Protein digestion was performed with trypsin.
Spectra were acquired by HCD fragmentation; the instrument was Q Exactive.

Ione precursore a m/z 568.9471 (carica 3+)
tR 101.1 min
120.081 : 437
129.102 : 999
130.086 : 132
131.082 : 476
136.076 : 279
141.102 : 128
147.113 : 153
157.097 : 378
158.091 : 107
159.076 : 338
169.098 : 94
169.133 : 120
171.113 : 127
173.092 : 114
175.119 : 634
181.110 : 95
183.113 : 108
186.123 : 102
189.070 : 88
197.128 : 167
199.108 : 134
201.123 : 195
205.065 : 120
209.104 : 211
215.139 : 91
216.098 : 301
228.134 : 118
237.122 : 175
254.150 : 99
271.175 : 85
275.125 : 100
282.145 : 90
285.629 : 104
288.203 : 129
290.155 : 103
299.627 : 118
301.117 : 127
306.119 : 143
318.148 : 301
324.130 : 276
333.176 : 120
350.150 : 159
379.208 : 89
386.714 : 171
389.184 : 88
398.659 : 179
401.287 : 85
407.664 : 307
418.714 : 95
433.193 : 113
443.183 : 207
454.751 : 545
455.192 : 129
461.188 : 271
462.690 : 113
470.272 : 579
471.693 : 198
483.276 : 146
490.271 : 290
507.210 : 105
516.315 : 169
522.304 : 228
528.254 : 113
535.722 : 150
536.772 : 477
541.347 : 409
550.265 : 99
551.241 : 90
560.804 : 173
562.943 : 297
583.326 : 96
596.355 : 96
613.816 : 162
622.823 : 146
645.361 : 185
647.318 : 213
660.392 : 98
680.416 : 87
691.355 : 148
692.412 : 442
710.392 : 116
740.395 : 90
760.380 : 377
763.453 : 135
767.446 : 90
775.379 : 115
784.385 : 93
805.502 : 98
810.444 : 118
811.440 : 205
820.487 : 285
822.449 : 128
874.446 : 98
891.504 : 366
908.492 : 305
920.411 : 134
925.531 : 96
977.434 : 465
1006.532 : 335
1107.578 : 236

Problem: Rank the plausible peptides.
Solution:
#1 HADHHTDAGAGLFLSR, probability 98%

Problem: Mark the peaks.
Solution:
ion	m/z
y1	175.119
y6	692.412
imm. F	120.081
y9	891.504
y10	1006.532
b7++	407.664
precursor-H2O+++	562.943
b3	324.130
b4	461.188
y11	1107.578
y4	522.304
b2	209.104
b8++	443.183
b9++	471.693
b7-H2O++	398.659
y12-H2O++	613.816
b6++	350.150
b11++	535.722
y13++	691.355
y12++	622.823
b3-H2O	306.119
y7	763.453
b5++	299.627
y15-H2O++	775.379
a4	433.193
b9-H2O++	462.690
y1-NH3	158.091
b10++	507.210
a2	181.110
y15++	784.385

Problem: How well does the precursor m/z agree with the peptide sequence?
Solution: A theoretical m/z of 568.9449 puts the error at +3.9 ppm.